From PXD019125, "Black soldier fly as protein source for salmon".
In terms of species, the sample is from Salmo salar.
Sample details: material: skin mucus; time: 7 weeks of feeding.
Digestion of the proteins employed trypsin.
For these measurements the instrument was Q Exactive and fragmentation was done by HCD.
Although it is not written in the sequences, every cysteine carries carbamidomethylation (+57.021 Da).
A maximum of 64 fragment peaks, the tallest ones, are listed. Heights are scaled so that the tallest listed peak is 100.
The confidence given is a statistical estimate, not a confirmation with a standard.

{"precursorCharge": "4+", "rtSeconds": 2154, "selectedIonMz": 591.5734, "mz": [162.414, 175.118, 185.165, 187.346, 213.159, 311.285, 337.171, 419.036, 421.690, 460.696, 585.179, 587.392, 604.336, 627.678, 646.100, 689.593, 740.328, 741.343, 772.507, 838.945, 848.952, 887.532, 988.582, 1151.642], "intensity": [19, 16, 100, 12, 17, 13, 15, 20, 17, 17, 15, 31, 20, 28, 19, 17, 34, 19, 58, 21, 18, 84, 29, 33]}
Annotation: 175.118 (y1), 587.392 (y5), 772.507 (y7), 887.532 (y8), 988.582 (y9), 1151.642 (y10), 848.952 (y15²⁺), 213.159 (b2), 185.165 (a2)
Shortlist:
* VLGGDPKGNNFLYTN(deam)GKSVIIR | 90%
Elemental formula: C106H171N29O32; Mass error: -0.0 ppm; Bonds covered: 8 of 21; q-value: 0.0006; Observed mass: 2362.264 Da